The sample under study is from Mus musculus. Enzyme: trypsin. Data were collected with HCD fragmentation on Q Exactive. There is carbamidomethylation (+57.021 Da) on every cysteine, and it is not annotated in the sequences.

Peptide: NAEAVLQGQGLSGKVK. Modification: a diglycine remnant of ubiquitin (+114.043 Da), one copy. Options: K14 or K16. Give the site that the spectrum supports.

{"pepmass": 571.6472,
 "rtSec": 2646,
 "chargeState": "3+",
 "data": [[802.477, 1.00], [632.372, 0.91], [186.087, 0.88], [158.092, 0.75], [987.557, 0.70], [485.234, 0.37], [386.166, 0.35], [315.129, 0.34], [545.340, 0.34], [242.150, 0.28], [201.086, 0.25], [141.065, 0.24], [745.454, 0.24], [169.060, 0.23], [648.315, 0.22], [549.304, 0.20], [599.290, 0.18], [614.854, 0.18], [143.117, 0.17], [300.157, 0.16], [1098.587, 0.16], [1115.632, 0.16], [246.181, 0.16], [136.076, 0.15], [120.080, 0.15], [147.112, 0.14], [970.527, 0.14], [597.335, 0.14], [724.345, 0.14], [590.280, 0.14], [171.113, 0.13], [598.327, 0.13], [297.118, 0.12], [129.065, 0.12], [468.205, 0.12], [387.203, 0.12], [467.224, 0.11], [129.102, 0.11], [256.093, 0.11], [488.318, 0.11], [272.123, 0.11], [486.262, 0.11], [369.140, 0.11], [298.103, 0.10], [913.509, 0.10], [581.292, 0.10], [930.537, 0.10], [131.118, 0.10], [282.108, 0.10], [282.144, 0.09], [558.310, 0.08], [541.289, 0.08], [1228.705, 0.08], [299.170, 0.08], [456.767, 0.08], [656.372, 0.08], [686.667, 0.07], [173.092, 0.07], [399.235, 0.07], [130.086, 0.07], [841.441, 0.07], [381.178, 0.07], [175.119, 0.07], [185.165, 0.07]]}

The answer is K14, corresponding to NAEAVLQGQGLSGK[GG]VK. What is seen for y1 at 147.112 and y2 at 246.181 fits K14 and does not fit K16.

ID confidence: very strong, 99%
Annotation:
m/z 129.102: y1-H2O
m/z 130.086: y1-NH3
m/z 143.117: int. AV-CO
m/z 147.112: y1
m/z 158.092: a2
m/z 169.060: b2-NH3
m/z 171.113: int. AV
m/z 173.092: int. AE-CO
m/z 186.087: b2
m/z 201.086: int. AE
m/z 242.150: int. LQ
m/z 246.181: y2
m/z 272.123: int. AEA
m/z 282.144: int. EAV-H2O
m/z 297.118: b3-H2O
m/z 298.103: b3-NH3
m/z 299.170: int. LQG
m/z 300.157: int. EAV
m/z 315.129: b3
m/z 369.140: b4-NH3
m/z 386.166: b4
m/z 399.235: int. GK[GG]V
m/z 456.767: y8-H2O²⁺
m/z 467.224: b5-H2O
m/z 468.205: b5-NH3
m/z 485.234: b5
m/z 488.318: y3
m/z 545.340: y4
m/z 549.304: y10-H2O²⁺
m/z 558.310: y10²⁺
m/z 581.292: b6-NH3
m/z 614.854: y11²⁺
m/z 632.372: y5
m/z 745.454: y6
m/z 802.477: y7
m/z 913.509: y8-NH3
m/z 930.537: y8
m/z 970.527: y9-NH3
m/z 987.557: y9
m/z 1098.587: y10-NH3
m/z 1228.705: y11